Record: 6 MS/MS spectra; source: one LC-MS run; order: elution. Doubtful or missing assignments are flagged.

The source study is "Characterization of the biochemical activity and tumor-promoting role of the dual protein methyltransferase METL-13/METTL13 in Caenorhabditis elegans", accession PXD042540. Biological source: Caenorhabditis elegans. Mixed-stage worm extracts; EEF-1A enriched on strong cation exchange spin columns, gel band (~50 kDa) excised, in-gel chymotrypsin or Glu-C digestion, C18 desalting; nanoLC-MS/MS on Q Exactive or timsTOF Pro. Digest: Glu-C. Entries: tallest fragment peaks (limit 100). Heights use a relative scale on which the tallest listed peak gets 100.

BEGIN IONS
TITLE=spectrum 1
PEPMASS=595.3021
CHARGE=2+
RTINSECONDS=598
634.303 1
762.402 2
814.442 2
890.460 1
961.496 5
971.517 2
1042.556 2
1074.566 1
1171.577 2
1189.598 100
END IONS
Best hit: DIAQKSKAEAE - 0.90
Source protein: Keratin, type II cytoskeletal 1 (KRT1, P04264)
Peak identities:
mz,ion
634.303,y6
762.402,y7
890.460,y8
961.496,y9
971.517,b9
1042.556,b10

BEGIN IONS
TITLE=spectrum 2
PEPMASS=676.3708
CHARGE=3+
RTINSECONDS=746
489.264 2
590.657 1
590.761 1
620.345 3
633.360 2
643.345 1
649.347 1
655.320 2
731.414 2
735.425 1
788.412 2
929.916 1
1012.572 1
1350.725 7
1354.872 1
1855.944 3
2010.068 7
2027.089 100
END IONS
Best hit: VASHYNKVLQVGIEGRKE - 0.60
Peak identities:
mz,ion
731.414,y6
788.412,y7
735.425,y13++
590.657,y15+++
643.345,y17+++
1012.572,b9
620.345,b11++

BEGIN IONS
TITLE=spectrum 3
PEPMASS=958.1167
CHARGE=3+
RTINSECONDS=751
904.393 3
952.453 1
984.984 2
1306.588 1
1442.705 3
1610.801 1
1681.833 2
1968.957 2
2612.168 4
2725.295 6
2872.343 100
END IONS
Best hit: QNVKEKPAESTETPAAGTEPSTDDGAIE - 0.60
Peak identities:
mz,ion
904.393,y9
1442.705,b13
1610.801,b15
1681.833,b16
1968.957,b19
984.984,b19++
2612.168,b26
1306.588,b26++
2725.295,b27
952.453,precursor-NH3+++
2872.343,precursor

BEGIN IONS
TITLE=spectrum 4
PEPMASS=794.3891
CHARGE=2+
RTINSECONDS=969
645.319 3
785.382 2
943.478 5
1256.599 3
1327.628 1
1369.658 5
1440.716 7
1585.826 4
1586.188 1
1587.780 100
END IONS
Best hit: (+42.01)-SKKVDDLDPSELAE - 0.85
Source protein: Similarity (CELE_Y110A7A.15, H2KZ41)
Peak identities:
mz,ion
645.319,y6
943.478,b8
1256.599,b11
1369.658,b12
1440.716,b13
785.382,precursor-H2O++
1587.780,precursor

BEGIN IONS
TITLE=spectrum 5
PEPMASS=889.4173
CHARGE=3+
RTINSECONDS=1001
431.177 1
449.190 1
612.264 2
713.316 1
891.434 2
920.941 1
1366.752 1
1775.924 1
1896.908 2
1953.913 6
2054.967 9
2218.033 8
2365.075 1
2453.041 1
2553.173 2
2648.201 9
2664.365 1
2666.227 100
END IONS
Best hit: (+42.01)-ATSFYTGGGEDGDGFNPRVHARIAE - 0.90
Source protein: RRM domain-containing protein (tiar-2, Q9U2F5)
Peak identities:
mz,ion
1366.752,y12
1896.908,y18
1953.913,y19
2054.967,y20
2218.033,y21
2365.075,y22
2553.173,y24
612.264,b5
713.316,b6
2666.227,precursor

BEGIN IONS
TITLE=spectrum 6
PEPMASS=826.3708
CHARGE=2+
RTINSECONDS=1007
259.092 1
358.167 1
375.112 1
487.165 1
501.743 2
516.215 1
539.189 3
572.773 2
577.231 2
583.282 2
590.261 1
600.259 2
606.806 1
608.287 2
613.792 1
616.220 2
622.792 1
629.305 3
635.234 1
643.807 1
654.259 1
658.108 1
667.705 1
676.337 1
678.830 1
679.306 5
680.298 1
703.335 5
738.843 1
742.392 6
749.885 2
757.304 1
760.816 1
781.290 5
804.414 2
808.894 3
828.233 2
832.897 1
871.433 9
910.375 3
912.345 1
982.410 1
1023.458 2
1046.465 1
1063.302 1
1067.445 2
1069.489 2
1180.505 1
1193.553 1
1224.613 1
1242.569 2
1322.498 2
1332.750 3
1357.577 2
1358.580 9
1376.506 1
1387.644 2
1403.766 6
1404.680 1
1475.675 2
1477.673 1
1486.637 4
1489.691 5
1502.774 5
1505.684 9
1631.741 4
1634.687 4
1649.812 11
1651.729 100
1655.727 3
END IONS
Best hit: TYHNLLEGGQEDFE - 0.90
Source protein: Keratin, type I cytoskeletal 9 (KRT9, P35527)
Peak identities:
mz,ion
539.189,y4
781.290,y7
516.215,b4
629.305,b5
742.392,b6
871.433,b7
1242.569,b11
1357.577,b12
679.306,b12++
1486.637,b13-H2O